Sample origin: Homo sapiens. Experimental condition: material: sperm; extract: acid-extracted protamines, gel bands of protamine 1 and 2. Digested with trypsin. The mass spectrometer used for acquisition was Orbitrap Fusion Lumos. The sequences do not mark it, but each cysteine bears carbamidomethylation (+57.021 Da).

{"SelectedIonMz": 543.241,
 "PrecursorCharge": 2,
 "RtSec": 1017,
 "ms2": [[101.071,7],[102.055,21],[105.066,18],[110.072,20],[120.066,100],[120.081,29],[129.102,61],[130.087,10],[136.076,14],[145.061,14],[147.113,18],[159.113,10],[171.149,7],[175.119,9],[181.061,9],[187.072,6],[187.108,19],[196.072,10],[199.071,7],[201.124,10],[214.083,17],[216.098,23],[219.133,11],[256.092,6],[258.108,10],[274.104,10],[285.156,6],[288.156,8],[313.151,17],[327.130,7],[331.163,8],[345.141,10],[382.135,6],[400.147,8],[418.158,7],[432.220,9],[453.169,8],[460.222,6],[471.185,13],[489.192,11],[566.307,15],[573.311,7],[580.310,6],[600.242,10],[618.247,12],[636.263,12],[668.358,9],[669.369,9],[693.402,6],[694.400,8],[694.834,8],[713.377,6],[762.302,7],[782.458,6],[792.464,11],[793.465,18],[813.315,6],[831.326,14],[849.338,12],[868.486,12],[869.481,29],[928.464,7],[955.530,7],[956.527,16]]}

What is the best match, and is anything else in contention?
GSSGEAFGSSVT (almost certain)

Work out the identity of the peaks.
120.066,y1
120.081,imm(F)
102.055,y1-H2O
214.083,b3-H2O
145.061,b2
471.185,b6-H2O
636.263,b7
849.338,b10-H2O
618.247,b7-H2O
219.133,y2
489.192,b6
274.104,internal SGE
201.124,y2-H2O
258.108,internal GEA
345.141,internal SGEA
288.156,y3-H2O
331.163,internal GSSV
400.147,b5-H2O
762.302,b9-H2O
418.158,b5
256.092,internal SGE-H2O